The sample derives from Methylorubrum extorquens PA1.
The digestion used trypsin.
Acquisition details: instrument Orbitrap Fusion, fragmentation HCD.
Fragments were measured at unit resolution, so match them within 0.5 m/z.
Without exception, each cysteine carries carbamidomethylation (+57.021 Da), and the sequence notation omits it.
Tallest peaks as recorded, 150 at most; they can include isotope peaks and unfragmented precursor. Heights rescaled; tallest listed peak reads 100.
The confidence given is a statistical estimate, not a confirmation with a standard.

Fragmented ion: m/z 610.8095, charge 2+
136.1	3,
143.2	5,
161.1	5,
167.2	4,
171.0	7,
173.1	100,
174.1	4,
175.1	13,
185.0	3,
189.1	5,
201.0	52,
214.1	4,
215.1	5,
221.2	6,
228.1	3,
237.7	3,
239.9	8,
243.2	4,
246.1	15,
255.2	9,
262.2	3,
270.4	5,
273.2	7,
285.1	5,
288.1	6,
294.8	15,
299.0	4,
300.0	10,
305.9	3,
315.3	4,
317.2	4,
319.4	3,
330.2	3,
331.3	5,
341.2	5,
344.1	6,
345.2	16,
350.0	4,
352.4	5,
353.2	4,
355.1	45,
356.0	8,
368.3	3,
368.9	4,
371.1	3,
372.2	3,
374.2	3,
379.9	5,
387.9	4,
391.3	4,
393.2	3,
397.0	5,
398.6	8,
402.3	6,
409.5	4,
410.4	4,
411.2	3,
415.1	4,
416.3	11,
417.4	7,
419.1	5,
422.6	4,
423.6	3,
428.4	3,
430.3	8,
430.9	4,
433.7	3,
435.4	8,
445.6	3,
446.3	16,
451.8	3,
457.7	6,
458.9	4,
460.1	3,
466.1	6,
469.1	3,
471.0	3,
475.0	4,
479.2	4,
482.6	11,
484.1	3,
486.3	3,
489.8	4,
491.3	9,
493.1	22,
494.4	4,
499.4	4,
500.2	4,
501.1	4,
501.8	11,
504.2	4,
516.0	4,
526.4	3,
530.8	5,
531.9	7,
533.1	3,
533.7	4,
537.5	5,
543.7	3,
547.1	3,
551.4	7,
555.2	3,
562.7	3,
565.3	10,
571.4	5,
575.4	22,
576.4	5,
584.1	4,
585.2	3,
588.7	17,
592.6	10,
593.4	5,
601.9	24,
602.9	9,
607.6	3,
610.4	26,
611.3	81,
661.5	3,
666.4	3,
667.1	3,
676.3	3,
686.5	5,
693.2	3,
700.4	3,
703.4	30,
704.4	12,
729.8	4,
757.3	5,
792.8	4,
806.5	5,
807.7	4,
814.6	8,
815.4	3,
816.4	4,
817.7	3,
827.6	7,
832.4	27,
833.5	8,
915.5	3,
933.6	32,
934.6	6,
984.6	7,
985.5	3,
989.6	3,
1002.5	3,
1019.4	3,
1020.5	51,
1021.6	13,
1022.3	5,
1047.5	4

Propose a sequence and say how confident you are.
SLSTEQETVAR
Match probability: 99%
Runners-up: none

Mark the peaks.
175.1 (y1 +R), 246.1 (y2 +A), 345.2 (y3 +V), 446.3 (y4 +T), 575.4 (y5 +E), 703.4 (y6 +Q), 832.4 (y7 +E), 933.6 (y8 +T), 1020.5 (y9 +S), 201.0 (b2 +SL), 915.5 (y8-H2O), 1002.5 (y9-H2O), 501.8 (y9-H2O^2), 500.2 (b5-H2O), 757.3 (b7-H2O), 173.1 (a2), 601.9 (precursor-H2O^2), 576.4 (y5 isotope), 704.4 (y6 isotope), 833.5 (y7 isotope), 934.6 (y8 isotope), 1021.6 (y9 isotope)

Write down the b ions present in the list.
b2.

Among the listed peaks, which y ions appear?
y1, y2, y3, y4, y5, y6, y7, y8 and y9.

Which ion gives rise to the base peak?
m/z: 173.1 | Ion: a2 | Description: the first 2 residues (SL), charge 1+, minus CO